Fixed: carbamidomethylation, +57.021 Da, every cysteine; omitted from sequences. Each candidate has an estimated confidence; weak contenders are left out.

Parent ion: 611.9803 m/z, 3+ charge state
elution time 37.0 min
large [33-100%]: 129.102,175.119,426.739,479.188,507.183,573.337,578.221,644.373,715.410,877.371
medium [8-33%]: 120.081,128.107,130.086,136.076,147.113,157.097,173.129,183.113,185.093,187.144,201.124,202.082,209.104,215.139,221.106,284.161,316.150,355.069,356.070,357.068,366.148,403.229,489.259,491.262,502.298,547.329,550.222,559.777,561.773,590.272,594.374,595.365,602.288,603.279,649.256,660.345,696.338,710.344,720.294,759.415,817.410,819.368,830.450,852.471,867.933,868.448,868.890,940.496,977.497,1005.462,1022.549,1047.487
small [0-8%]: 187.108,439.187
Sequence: VTTLSVEVKPEADCTGK, probability 90%
Modifications: only the fixed ones | Formula: C77H132N20O29S | Theoretical neutral mass: 1832.9190 Da | Mass error: +0.0 ppm | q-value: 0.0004 | Termini: one end was not made by the enzyme
What each peak is:
y1 +K	147.113
y8	877.371
y8^2+	439.187
y9 +K	1005.462
y13^2+	710.344
y15^2+ +TL	817.410
y16^2+ +T	867.933
b2 +VT	201.124
y1-H2O	129.102
y1-NH3	130.086
y2-NH3	187.108
b2-H2O	183.113
b3-H2O	284.161
a2	173.129

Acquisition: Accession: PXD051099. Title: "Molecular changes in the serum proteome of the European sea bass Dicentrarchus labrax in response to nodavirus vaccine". Taxon: Dicentrarchus labrax. Experimental condition: material: blood serum. The protease here was trypsin. The mass spectrometer was Orbitrap Exploris 480.